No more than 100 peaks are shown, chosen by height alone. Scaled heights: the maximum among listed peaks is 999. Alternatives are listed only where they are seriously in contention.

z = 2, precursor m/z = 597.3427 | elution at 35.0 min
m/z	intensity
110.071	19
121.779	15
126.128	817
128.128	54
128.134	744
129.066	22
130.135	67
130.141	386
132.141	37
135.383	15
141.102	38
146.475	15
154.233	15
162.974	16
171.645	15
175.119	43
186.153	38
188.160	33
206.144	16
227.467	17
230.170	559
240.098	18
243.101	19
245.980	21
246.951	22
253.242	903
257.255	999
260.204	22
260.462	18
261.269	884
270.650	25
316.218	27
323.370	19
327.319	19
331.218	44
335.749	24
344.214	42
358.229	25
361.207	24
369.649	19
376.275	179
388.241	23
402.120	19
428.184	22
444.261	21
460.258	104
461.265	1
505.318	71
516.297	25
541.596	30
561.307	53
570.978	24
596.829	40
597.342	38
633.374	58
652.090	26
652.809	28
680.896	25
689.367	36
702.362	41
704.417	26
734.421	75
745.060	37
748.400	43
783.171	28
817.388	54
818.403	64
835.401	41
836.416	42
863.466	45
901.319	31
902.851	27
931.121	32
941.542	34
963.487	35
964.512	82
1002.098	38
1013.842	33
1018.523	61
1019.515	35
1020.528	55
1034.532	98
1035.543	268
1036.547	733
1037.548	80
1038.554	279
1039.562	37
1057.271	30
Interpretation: [+229.1629]-TETAGEK[+229.1629] 0.90
Modified residues: a TMT 6/10/11-plex tag on the N-terminus and a TMT 6/10/11-plex tag on K7 | Formula: C45[13C]8H90N10[15N]2O18 | Calculated monoisotopic mass: 1192.6705 Da | Precursor mass error: +0.3 ppm | Share of listed intensity explained: 36% | Bond coverage: 5 of 6 | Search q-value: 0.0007 | Protein match: U3 small nucleolar RNA-associated protein 14 (MGAL_10B070254, A0A8B6H1C1) | Protein's organism: Mytilus galloprovincialis
Peak labels:
126.128 reporter
128.128 reporter
128.134 reporter
130.135 reporter
130.141 reporter
230.170 intact tag
331.218 b1
376.275 y1
460.258 b2
461.265 b2 M+1
505.318 y2
561.307 b3
597.342 parent^2+
633.374 y4
689.367 b5
734.421 y5
818.403 b6
863.466 y6

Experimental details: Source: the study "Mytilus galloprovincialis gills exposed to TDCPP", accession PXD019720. Species sampled: Mytilus galloprovincialis. Sample details: run type: fraction series; material: gills; mixed conditions: control, solvent control (acetone) and TDCPP 10 µg/L at 7 and 28 days; extract: high pH reversed-phase peptide fraction; fraction: fraction 1. Protein digestion was performed with trypsin. Tandem mass spectra were obtained on LTQ Orbitrap Elite.